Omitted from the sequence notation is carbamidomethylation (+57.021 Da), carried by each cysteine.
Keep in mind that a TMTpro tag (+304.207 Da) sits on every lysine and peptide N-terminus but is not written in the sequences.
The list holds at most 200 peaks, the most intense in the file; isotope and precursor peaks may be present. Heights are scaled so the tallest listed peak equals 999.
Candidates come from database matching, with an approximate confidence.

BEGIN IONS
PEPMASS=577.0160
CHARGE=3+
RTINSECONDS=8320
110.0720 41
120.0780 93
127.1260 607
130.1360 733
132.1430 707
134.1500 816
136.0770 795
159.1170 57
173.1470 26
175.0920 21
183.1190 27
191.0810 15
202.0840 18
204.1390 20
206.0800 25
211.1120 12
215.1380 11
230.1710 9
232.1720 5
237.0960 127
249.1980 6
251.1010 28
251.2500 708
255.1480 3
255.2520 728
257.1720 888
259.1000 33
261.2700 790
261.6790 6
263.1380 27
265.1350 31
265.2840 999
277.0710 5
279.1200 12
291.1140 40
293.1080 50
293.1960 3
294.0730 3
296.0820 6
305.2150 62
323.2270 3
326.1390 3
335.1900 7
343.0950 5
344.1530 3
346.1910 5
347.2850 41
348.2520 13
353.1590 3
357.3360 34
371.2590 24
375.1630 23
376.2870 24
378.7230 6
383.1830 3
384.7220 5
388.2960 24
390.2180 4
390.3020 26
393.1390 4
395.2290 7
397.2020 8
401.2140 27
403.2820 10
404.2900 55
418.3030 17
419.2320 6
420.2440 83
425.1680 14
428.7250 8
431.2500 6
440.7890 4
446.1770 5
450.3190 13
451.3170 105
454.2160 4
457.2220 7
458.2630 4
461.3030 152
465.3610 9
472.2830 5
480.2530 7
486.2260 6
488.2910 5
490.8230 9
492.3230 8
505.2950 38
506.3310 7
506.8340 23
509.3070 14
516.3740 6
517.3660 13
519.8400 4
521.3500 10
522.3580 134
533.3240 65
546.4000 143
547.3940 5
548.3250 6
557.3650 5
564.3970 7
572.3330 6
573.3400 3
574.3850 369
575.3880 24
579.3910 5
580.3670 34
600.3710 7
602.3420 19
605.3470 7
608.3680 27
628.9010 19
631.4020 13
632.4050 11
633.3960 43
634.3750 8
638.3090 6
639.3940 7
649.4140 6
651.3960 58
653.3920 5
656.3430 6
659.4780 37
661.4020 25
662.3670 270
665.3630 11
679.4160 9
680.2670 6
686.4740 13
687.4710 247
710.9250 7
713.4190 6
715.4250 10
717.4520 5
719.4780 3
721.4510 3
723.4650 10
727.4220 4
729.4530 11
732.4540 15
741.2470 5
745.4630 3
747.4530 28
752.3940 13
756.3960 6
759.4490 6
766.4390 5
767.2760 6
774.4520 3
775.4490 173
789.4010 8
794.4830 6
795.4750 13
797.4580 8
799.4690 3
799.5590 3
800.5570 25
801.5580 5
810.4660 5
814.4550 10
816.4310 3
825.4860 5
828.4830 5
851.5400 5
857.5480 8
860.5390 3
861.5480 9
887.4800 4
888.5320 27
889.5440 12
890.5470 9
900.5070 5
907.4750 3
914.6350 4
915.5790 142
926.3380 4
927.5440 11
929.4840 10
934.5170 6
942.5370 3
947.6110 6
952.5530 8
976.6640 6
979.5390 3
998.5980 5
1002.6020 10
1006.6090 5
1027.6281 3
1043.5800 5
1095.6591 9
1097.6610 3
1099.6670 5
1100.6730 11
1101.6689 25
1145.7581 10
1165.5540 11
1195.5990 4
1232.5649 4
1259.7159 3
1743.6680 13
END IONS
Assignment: VGLLLDYEAK
Reliability: 0.99
Formula: C68[13C]14H135N13[15N]4O22
Calculated mass: 1728.0319 Da
Residues whose order the peaks leave open: V1-G2
Peak assignments: 127.1260 tag reporter, 130.1360 tag reporter, 132.1430 tag reporter, 134.1500 tag reporter, 136.0770 immonium Y, 261.6790 y2^2, 305.2150 whole tag, 376.2870 a1, 451.3170 y1, 461.3030 b2, 522.3580 y2, 546.4000 a3, 574.3850 b3, 575.3880 b3 iso1, 633.3960 y3-H2O, 634.3750 y3-NH3, 651.3960 y3, 659.4780 a4, 687.4710 b4, 800.5570 b5, 801.5580 b5 iso1, 814.4550 y4, 915.5790 b6, 929.4840 y5

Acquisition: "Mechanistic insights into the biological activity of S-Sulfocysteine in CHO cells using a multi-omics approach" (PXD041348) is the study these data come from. Sample: Cricetulus griseus. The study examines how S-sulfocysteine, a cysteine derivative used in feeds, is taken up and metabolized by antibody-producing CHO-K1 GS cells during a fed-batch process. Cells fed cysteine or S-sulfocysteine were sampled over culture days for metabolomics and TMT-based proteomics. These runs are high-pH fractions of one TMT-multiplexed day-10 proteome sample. Recorded for this sample: run type: fraction series; strain: CHO-K1 GS; material: cells; extract: tryptic peptides, high pH reversed-phase fraction; fraction: fraction 3. The digesting enzyme was trypsin. The data come from timsTOF Pro.